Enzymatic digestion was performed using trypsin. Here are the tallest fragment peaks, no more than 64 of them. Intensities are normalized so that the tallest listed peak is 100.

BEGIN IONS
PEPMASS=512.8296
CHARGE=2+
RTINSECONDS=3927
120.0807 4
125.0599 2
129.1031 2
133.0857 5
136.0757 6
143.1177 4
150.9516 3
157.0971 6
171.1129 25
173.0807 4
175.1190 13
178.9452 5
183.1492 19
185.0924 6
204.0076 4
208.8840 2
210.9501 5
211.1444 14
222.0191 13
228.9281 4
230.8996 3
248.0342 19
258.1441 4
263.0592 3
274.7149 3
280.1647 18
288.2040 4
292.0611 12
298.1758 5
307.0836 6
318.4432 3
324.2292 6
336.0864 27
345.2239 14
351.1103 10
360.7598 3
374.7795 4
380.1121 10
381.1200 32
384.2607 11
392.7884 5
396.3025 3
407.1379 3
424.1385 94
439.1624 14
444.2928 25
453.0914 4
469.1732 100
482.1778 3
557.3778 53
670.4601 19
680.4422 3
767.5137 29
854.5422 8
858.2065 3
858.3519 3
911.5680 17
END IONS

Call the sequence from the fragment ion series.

Precursor (2+) at m/z 512.8296: neutral mass 1023.645 Da.

The y ladder begins at 19.018 (water plus a proton) and is read from the C-terminus:
y1 175.1190: +156.1012 = R
y2 288.2040: +113.0850 = L/I
y3 345.2239: +57.0199 = G
y4 444.2928: +99.0689 = V
y5 557.3778: +113.0850 = L/I
y6 670.4601: +113.0823 = L/I
y7 767.5137: +97.0536 = P
y8 854.5422: +87.0285 = S
y9 911.5680: +57.0258 = G
MH+ exceeds the last y ion by 113.08, corresponding to L/I

b fragments, read from the N-terminus, starting with one proton (1.007):
b2 171.1129: +170.1056 = a gap consistent with A + V, or G + L/I
b3 258.1441: +87.0312 = S

Calculated mass 1023.644 Da; matched peptide LGSPLLVGIR. Caveat: nothing in these steps tells L from I.

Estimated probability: 99%
Assigned peaks: a2+ = 143.1177, b2+ = 171.1129, y1+ = 175.1190, b3+ = 258.1441, SPL-H2O internal = 280.1647, y2+ = 288.2040, SPL internal = 298.1758, PLL internal = 324.2292, y3+ = 345.2239, y7++ = 384.2607, y4+ = 444.2928, y5+ = 557.3778, y6+ = 670.4601, y7+ = 767.5137, y8+ = 854.5422, y9+ = 911.5680